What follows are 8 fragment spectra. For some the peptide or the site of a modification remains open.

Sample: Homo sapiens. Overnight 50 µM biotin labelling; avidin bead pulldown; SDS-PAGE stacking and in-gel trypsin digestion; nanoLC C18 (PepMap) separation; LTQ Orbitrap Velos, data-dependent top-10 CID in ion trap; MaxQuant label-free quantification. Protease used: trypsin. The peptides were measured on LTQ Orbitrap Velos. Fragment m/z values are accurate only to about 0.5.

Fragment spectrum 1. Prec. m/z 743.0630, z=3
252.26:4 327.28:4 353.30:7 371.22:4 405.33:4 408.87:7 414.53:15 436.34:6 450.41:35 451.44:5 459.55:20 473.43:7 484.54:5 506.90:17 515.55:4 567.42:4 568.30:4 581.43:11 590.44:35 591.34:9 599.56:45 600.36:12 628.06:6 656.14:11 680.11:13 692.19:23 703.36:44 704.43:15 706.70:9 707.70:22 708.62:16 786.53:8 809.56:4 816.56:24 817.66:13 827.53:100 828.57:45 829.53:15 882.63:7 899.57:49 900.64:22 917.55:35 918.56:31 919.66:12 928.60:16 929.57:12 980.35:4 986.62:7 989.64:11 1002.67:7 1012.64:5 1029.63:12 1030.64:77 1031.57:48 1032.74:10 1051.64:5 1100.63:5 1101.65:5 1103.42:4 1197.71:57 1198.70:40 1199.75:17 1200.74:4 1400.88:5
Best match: [Carbamidomethyl]-RSSSDLITLPATTPPC[Carbamidomethyl]PTKK (weak); else RSSSD[Carbamidomethyl]LITLPATTPPC[Carbamidomethyl]PTKK (very weak)
Annotated peaks (top candidate):
mz,ion
371.22,b3-NH3
408.87,b7++
414.53,y7++
459.55,b8++
473.43,y4
515.55,y9++
590.44,b5 or y11-H2O++
599.56,y11++
656.14,y12++
692.19,b13-H2O++
703.36,b6
704.43,b6 iso1
706.70,y13++
809.56,y7-H2O
816.56,b7
817.66,b7 iso1
827.53,y7
828.57,y7 iso1
899.57,b8-H2O
900.64,b8-H2O iso1
917.55,b8
928.60,y8
1002.67,a9
1029.63,y9
1030.64,b9
1031.57,b9 iso1
1100.63,y10
1197.71,y11
1400.88,b13

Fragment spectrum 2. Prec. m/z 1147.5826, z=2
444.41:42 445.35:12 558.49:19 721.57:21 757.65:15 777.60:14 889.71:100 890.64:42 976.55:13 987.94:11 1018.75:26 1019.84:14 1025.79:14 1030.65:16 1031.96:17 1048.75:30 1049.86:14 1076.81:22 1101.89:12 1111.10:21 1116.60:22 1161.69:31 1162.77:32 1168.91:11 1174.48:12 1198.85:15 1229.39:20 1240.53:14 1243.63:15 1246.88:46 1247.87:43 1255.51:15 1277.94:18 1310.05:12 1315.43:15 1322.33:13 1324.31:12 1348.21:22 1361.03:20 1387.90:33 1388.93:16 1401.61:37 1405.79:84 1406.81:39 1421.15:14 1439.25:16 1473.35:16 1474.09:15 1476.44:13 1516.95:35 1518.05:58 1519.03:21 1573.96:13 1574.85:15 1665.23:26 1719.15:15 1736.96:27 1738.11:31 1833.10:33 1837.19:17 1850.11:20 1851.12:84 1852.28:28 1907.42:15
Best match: [Acetyl]-SLSQSFENLLDEPAYGLIQK (very weak)
Annotated peaks:
mz,ion
558.49,y5
721.57,y6
889.71,y8
890.64,y8 iso1
1018.75,y9
1019.84,y9 iso1
1030.65,b9-H2O
1048.75,b9
1049.86,b9 iso1
1161.69,b10
1246.88,y11
1247.87,y11 iso1
1387.90,b12-H2O
1388.93,b12-H2O iso1
1405.79,b12
1406.81,b12 iso1
1474.09,y13
1573.96,b14
1574.85,b14 iso1
1736.96,b15
1738.11,b15 iso1
1837.19,y16

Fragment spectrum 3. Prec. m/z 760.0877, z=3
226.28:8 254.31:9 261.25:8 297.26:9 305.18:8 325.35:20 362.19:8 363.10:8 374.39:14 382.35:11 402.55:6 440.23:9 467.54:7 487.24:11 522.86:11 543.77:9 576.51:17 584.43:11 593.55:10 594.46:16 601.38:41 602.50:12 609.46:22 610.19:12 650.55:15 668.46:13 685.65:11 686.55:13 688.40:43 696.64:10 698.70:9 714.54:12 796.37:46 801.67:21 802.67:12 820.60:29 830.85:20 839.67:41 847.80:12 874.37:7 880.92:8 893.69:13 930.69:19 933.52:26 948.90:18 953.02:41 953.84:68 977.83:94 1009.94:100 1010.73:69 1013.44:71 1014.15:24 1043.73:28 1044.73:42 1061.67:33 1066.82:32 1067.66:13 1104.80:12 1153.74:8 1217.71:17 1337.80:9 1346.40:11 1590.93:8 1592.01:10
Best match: [Delta:H(2)C(2)]-NLAGPVEIIGNIMEISNLLNK (strong)
Calculated monoisotopic mass: 2277.2403 Da
Annotated peaks:
mz,ion
226.28,a2
254.31,b2
261.25,y2
297.26,a3
325.35,b3
374.39,y3
382.35,b4
467.54,b9++
487.24,y4 or b10-H2O++
584.43,y5-NH3
601.38,y5
602.50,y5 iso1
609.46,b12++
688.40,y6
796.37,b15++
801.67,y7
802.67,y7 iso1
820.60,b8
839.67,b16++
930.69,y8
933.52,b9
953.02,b18++
977.83,y18++
1009.94,b19++
1013.44,y19++
1043.73,y9-H2O
1044.73,y9-NH3
1061.67,y9
1066.82,b20++
1104.80,b11
1217.71,b12
1590.93,b15
1592.01,b15 iso1

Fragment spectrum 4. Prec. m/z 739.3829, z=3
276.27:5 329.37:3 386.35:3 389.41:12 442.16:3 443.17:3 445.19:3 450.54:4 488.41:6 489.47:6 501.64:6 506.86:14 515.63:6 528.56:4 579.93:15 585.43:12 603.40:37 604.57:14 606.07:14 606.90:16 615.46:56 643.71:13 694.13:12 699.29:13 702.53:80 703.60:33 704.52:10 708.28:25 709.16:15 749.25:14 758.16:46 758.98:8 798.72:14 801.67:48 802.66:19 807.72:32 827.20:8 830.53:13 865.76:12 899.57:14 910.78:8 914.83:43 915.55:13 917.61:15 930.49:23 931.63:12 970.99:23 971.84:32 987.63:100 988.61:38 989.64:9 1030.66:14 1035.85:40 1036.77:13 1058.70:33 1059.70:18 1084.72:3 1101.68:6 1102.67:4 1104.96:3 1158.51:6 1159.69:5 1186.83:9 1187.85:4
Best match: KQEN[Deamidated]SELSLQAGEVVDVIEK (weak); else KQ[Deamidated]ENSELSLQAGEVVDVIEK (weak)
Annotated peaks (top candidate):
mz,ion
276.27,y2
386.35,b3
389.41,y3
488.41,y4
579.93,b10++
603.40,y5
604.57,y5 iso1
615.46,b11++
694.13,y13++
702.53,y6
703.60,y6 iso1
708.28,b13++
758.16,b14++
798.72,b15-H2O++
801.67,y7
802.66,y7 iso1
807.72,b15++
830.53,b7
899.57,b8-H2O
914.83,b17++
917.61,b8
930.49,y8
931.63,y8 iso1
970.99,b18++
987.63,y9
988.61,y9 iso1
1030.66,b9
1035.85,b19++
1058.70,y10
1059.70,y10 iso1
1186.83,y11
1187.85,y11 iso1

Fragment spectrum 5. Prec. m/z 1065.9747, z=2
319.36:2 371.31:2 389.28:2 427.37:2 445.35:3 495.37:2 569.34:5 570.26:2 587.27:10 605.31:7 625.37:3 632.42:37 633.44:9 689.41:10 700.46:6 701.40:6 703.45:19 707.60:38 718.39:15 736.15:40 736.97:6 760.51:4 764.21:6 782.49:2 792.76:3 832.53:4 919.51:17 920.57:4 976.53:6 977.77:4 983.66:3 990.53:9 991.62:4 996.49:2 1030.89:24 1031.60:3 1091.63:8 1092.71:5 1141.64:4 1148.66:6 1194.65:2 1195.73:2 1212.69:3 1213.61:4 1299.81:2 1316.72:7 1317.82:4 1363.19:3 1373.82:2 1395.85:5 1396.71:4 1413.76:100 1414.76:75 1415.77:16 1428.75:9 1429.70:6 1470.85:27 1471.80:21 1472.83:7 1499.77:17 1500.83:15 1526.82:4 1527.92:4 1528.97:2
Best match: [Carbamidomethyl]-SEDSELPPQTASEAPSEGSR (very weak); else SE[Carbamidomethyl]DSELPPQTASEAPSEGSR (very weak); else SED[Carbamidomethyl]SELPPQTASEAPSEGSR (very weak); else SEDSE[Carbamidomethyl]LPPQTASEAPSEGSR (very weak)
Annotated peaks (top candidate):
mz,ion
319.36,y3
371.31,b3-H2O
389.28,b3
587.27,b5-H2O
605.31,b5
632.42,y6
633.44,y6 iso1
700.46,b6-H2O
703.45,y7
707.60,y14++
718.39,b6
764.21,y15++
832.53,y8
919.51,y9
920.57,y9 iso1
990.53,y10
991.62,y10 iso1
1091.63,y11
1092.71,y11 iso1
1141.64,b10
1194.65,b11-H2O
1212.69,b11
1316.72,y13
1317.82,y13 iso1
1395.85,y14-H2O
1413.76,y14
1414.76,y14 iso1
1428.75,b13
1429.70,b13 iso1
1499.77,b14
1500.83,b14 iso1
1526.82,y15
1527.92,y15 iso1

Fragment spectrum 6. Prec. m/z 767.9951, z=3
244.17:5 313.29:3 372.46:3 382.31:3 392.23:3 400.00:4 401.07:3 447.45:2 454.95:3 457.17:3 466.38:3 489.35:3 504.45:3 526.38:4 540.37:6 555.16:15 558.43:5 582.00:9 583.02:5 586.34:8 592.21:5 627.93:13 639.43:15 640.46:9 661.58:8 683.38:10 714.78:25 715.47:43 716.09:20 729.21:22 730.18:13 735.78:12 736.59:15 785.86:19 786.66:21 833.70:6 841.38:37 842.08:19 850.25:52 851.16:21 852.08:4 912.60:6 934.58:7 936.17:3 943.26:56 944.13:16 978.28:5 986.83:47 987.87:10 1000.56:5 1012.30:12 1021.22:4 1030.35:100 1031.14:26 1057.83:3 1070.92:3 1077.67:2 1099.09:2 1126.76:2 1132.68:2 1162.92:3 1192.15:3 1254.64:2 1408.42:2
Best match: DQSSWQNSDASQEVGGHQE[Carbamidomethyl]R (very weak); else DQSSWQNSDASQE[Carbamidomethyl]VGGHQER (very weak); else DQSSWQNSDASQEVGGH[Carbamidomethyl]QER (very weak)
Annotated peaks (top candidate):
mz,ion
244.17,b2
489.35,y3
586.34,b5-H2O
592.21,y10++
627.93,y11++
683.38,y5
729.21,y13++
785.86,y14++
850.25,y15++
943.26,y16++
986.83,y17++
1030.35,y18++ or b9-H2O
1254.64,y11

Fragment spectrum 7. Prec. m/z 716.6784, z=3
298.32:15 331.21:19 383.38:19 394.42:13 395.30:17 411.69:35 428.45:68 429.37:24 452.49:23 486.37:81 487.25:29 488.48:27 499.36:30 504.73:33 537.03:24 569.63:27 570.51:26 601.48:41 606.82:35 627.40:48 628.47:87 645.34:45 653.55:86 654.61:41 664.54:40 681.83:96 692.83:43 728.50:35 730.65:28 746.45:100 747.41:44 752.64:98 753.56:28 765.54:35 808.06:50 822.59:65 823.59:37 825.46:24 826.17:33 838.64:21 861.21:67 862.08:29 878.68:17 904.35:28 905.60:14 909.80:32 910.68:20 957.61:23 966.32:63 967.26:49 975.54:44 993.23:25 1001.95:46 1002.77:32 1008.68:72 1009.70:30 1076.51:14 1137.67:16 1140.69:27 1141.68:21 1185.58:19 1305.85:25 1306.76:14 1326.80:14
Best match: [Carbamidomethyl]-ASGDKETPPAEGEGHEAPIAK (weak); else ASGDKE[Carbamidomethyl]TPPAEGEGHEAPIAK (very weak)
Annotated peaks (top candidate):
mz,ion
331.21,y3 or y10-H2O+++
383.38,y7++
428.45,y4
429.37,y4 iso1
499.36,y5 or b5-NH3
504.73,y10++
569.63,y11++
606.82,b18+++
627.40,b6-H2O
628.47,y6
645.34,b6
653.55,y13++
746.45,b7
747.41,b7 iso1
752.64,y15++
765.54,y7
822.59,y8
823.59,y8 iso1
825.46,b16++ or b8-H2O
861.21,b17++
909.80,b18++
966.32,b19++
1008.68,y10
1009.70,y10 iso1
1137.67,y11
1140.69,b11
1141.68,b11 iso1
1305.85,y13
1306.76,y13 iso1
1326.80,b13

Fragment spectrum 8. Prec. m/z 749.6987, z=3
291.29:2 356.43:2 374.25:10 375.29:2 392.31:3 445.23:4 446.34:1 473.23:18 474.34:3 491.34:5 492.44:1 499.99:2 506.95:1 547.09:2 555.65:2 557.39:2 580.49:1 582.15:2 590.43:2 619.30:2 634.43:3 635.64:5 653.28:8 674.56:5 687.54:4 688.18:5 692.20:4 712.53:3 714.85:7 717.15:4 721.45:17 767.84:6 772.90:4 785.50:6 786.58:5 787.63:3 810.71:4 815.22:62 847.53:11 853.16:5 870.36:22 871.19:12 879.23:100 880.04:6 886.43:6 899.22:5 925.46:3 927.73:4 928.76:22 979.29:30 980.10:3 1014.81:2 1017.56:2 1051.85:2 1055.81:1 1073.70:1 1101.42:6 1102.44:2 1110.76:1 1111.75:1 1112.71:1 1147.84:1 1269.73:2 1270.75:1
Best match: [Formyl]-YVTVQPYTSQSKDEIGFEK (weak)
Annotated peaks:
mz,ion
374.25,b3-H2O
375.29,b3-H2O iso1
392.31,b3
473.23,b4-H2O
474.34,b4-H2O iso1
491.34,b4
492.44,b4 iso1
634.43,y11++
653.28,y17+++
815.22,y14++
870.36,y15-NH3++ or y15-H2O++
879.23,y15++ or b7
928.76,y16++
979.29,y17++